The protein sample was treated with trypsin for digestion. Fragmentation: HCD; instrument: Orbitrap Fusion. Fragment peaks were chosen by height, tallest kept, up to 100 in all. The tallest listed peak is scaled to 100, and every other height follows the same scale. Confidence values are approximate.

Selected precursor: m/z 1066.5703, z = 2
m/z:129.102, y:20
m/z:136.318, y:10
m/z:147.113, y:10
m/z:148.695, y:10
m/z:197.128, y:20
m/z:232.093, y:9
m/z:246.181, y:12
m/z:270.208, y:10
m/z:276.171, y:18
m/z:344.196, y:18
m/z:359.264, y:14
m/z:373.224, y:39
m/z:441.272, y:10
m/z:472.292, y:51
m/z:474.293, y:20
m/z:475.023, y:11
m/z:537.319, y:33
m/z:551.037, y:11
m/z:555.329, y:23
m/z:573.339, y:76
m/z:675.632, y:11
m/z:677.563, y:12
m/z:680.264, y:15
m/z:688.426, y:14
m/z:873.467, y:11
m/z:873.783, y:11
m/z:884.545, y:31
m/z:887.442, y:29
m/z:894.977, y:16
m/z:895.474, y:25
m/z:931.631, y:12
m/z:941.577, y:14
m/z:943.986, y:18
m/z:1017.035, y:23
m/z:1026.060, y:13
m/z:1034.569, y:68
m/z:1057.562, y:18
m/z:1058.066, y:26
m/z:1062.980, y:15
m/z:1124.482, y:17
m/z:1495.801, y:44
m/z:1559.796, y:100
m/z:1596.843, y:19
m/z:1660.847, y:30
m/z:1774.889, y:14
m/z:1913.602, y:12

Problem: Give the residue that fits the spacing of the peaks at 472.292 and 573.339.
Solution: The difference is 101.047, which corresponds to threonine (T), residue mass 101.048.

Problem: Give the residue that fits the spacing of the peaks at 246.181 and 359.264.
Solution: Measured gap 113.083 versus residue mass 113.084: a match to leucine or isoleucine (L/I).

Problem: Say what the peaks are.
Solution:
1559.796  y14
573.339  b5
1034.569  parent-CH4SO 2+
472.292  b4
1495.801  y14-CH4SO
373.224  internal PFK
884.545  y8
1660.847  y15
887.442  b16 2+
1058.066  parent-NH3 2+
895.474  y16 2+ M+1
1017.035  y18 2+
555.329  b5-H2O
129.102  y1-H2O
197.128  b2
474.293  y4
1596.843  y15-CH4SO
344.196  b3
943.986  b17 2+
1057.562  parent-H2O 2+
276.171  internal FK
894.977  y16 2+
688.426  y6
359.264  y3
246.181  y2
441.272  internal IDLV
147.113  y1

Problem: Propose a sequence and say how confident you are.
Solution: {"VPFKTPSNEM(ox)TPVTIDLVK": "very high"}

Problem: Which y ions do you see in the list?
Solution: y1, y2, y3, y4, y6, y8, y14, y15, y16 and y18.

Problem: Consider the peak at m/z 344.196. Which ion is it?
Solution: The ion b3 accounts for m/z 344.196: the first 3 residues (VPF), charge 1+.

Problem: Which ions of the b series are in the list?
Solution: b2, b3, b4, b5, b16 and b17.